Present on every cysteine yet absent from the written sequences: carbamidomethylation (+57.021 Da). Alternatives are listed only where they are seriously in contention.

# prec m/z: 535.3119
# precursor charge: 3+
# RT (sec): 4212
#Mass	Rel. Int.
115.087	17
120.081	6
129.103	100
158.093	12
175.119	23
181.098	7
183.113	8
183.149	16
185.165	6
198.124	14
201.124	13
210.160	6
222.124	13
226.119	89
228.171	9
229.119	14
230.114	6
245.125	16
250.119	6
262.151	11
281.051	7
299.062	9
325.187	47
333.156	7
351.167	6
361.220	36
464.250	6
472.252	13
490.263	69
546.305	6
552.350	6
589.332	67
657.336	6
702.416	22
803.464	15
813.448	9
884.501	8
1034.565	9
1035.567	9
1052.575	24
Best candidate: no reliable match
Neutral mass: 1602.914 Da

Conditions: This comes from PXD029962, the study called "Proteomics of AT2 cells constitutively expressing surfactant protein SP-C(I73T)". Species sampled: Mus musculus. The protein sample was treated with trypsin for digestion. Tandem mass spectra were obtained on Q Exactive HF by means of HCD fragmentation.